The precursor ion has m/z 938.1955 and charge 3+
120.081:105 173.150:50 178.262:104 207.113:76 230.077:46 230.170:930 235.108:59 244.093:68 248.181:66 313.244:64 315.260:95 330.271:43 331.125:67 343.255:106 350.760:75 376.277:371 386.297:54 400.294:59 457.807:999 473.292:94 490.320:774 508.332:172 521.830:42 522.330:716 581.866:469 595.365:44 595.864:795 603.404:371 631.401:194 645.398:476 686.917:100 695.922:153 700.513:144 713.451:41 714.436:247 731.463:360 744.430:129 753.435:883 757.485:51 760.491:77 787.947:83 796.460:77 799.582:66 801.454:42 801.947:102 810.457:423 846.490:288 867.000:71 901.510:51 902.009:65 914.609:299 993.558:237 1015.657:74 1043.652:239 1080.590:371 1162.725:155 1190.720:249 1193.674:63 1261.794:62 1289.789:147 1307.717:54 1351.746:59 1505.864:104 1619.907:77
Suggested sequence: (+229.16)-IK(+229.16)VDEFVTDNLSFDQINK(+229.16)
Probability correct: 99%
Competing matches: none close
Molecular formula: C119[13C]12H209N26[15N]3O38 | Error: +0.7 ppm | Bond coverage: 17 of 17 | Species: Cricetulus griseus
Marked peaks:
120.081 105 immonium F
173.150 50 ?
178.262 104 ?
207.113 76 int. SF-CO
230.077 46 int. DN
230.170 930 cleaved tag
235.108 59 int. SF
244.093 68 int. DQ
248.181 66 ?
313.244 64 ?
315.260 95 a(1)
330.271 43 ?
331.125 67 int. TDN
343.255 106 b(1)
350.760 75 b(2)++
376.277 371 y(1)
386.297 54 ?
400.294 59 b(3)++
457.807 999 b(4)++
473.292 94 y(2)-NH3
490.320 774 y(2)
508.332 172 ?
521.830 42 ?
522.330 716 b(5)++
581.866 469 ?
595.365 44 ?
595.864 795 b(6)++
603.404 371 y(3)
631.401 194 ?
645.398 476 b(7)++
686.917 100 b(8)-H2O++
695.922 153 b(8)++
700.513 144 b(2)
713.451 41 y(4)-H2O
714.436 247 y(4)-NH3
731.463 360 y(4)
744.430 129 b(9)-H2O++
753.435 883 b(9)++
757.485 51 ?
760.491 77 ?
787.947 83 ?
796.460 77 ?
799.582 66 b(3)
801.454 42 b(10)-H2O++
801.947 102 b(10)-NH3++
810.457 423 b(10)++
846.490 288 y(5)
867.000 71 b(11)++
901.510 51 b(12)-H2O++
902.009 65 b(12)-NH3++
914.609 299 b(4)
993.558 237 y(6)
1015.657 74 a(5)
1043.652 239 b(5)
1080.590 371 y(7)
1162.725 155 a(6)
1190.720 249 b(6)
1193.674 63 y(8)
1261.794 62 a(7)
1289.789 147 b(7)
1307.717 54 y(9)
1351.746 59 ?
1505.864 104 b(9)
1619.907 77 b(10)

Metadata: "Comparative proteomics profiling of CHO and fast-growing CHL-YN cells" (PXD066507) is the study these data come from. Material from Cricetulus griseus was analysed. Digested with trypsin. Tandem mass spectra were obtained on Orbitrap Fusion Lumos by means of HCD fragmentation.